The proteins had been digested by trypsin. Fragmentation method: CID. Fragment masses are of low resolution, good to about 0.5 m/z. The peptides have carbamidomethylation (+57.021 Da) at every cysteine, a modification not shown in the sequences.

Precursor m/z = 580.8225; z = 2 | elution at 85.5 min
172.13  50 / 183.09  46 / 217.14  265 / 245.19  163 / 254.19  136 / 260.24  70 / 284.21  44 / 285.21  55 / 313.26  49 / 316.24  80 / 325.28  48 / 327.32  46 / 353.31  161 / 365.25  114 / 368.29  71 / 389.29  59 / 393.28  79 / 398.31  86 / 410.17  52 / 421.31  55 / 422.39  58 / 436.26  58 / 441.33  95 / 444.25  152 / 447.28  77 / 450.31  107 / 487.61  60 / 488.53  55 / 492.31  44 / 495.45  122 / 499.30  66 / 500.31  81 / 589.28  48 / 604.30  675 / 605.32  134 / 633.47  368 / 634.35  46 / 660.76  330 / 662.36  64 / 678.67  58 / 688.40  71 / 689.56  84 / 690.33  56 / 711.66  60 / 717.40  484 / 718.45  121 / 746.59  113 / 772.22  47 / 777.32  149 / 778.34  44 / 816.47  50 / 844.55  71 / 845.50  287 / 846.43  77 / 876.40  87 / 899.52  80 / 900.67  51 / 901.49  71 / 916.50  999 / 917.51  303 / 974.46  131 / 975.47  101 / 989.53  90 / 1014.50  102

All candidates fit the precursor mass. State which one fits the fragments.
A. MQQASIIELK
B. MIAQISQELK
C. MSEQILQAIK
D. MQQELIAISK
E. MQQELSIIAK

Candidate B: MIAQISQELK. A count of matched b and y ions gives 5 for A, 12 for B, 4 for C, 3 for D and 5 for E.

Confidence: 99%
Fragment matches:
ion	m/z
y2+	260.24
y3+	389.29
y5+	604.30
y6+	717.40
y7+	845.50
y8+	916.50
b2+	245.19
b3+	316.24
b4+	444.25
b8+	901.49
b9+	1014.50
y4-H2O+	499.30
y4-NH3+	500.31
y8-NH3+	899.52
a2+	217.14
y5+ iso1	605.32
y6+ iso1	718.45
y7+ iso1	846.43
y8-NH3+ iso1	900.67
y8+ iso1	917.51